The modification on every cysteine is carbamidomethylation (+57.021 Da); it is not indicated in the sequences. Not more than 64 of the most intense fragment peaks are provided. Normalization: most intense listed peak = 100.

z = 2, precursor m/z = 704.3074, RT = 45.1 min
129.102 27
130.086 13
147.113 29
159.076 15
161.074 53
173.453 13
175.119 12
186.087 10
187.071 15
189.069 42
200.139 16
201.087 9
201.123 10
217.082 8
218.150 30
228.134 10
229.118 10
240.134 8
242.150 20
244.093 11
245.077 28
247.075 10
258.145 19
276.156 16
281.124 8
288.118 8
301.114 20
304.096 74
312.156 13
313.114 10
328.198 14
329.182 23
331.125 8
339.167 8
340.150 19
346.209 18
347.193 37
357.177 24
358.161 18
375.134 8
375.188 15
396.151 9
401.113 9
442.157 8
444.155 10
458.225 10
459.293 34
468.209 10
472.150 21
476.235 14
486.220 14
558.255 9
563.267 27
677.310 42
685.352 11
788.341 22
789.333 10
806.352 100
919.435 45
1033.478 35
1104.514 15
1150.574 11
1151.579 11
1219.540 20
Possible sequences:
#1 GMDANIENSEAEK | 99%
PTMs: none; Theoretical neutral mass: 1406.5984 Da; Error: +1.3 ppm; Matched intensity: 70%; Backbone bonds with an ion: 11 of 12; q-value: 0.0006; Organism: Fusobacterium nucleatum; Order not fixed by the main ion series: G1-M2
Peak assignments:
129.102 27 y1-H2O
130.086 13 y1-NH3
147.113 29 y1
159.076 15 int DA-CO
161.074 53 a2
173.453 13 none
175.119 12 none
186.087 10 int AN
187.071 15 int DA
189.069 42 b2
200.139 16 int NI-CO
201.087 9 int EA
201.123 10 none
217.082 8 int SE
218.150 30 none
228.134 10 int NI
229.118 10 none
240.134 8 none
242.150 20 none
244.093 11 int EN
245.077 28 none
247.075 10 int MD
258.145 19 y2-H2O
276.156 16 y2
281.124 8 none
288.118 8 int SEA
301.114 20 int DAN
304.096 74 b3
312.156 13 none
313.114 10 int ENS-H2O
328.198 14 none
329.182 23 y3-H2O
331.125 8 int ENS
339.167 8 int NIE-H2O
340.150 19 none
346.209 18 none
347.193 37 y3
357.177 24 int NIE
358.161 18 none
375.134 8 b4
375.188 15 none
396.151 9 none
401.113 9 none
442.157 8 none
444.155 10 none
458.225 10 y4-H2O
459.293 34 none
468.209 10 none
472.150 21 b5-NH3
476.235 14 y4
486.220 14 none
558.255 9 none
563.267 27 y5
677.310 42 y6
685.352 11 none
788.341 22 y7-H2O
789.333 10 y7-NH3
806.352 100 y7
919.435 45 y8
1033.478 35 y9
1104.514 15 y10
1150.574 11 none
1151.579 11 none
1219.540 20 y11

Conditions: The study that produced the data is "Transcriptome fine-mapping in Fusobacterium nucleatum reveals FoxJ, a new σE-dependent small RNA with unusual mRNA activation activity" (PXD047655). Sample organism: Fusobacterium nucleatum subsp. nucleatum ATCC 23726. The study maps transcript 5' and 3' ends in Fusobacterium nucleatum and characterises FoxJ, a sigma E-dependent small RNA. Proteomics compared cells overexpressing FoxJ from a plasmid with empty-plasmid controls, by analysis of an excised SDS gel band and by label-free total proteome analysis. Experimental condition: strain: ATCC 23726; material: cells; genome: NZ_CP028109.1. The digestion used trypsin. Acquisition details: instrument Orbitrap Fusion, fragmentation HCD.